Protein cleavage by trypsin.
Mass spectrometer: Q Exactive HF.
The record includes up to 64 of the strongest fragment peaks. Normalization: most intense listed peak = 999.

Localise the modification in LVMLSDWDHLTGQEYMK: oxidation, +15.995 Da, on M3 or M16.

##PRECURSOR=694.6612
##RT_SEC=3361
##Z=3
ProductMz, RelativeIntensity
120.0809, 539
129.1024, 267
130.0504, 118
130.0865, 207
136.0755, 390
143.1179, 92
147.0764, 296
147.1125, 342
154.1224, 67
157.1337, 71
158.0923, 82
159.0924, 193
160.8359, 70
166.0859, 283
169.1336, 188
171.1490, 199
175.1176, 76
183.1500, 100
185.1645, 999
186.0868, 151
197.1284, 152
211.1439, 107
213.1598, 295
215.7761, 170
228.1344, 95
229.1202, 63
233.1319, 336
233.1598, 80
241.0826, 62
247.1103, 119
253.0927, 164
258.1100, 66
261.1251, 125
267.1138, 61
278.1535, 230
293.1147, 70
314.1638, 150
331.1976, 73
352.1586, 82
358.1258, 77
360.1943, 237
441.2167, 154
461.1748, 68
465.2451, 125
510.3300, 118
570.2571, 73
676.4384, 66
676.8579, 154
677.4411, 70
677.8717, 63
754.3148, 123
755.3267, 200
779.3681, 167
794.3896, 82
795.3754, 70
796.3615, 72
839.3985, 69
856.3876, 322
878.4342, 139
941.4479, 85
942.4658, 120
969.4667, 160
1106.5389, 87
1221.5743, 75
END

The location is M3: LVM(ox)LSDWDHLTGQEYMK. Take y2 at 278.1535, b3 at 360.1943 and y7 at 856.3876: this evidence fits M3 and not M16.

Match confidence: near certain
Assigned peaks: 185.1645 is a2, 136.0755 is immonium Y, 147.1125 is y1, 856.3876 is y7, 213.1598 is b2, 129.1024 is y1-H2O, 360.1943 is b3, 278.1535 is y2, 130.0865 is y1-NH3, 159.0924 is immonium W, 253.0927 is internal DH, 969.4667 is y8, 441.2167 is y3, 186.0868 is internal GQ, 261.1251 is y2-NH3, 247.1103 is internal VM(ox), 1106.5389 is y9, 158.0923 is internal GQ-CO, 1221.5743 is y10, 570.2571 is y4, 293.1147 is internal EY, 258.1100 is internal QE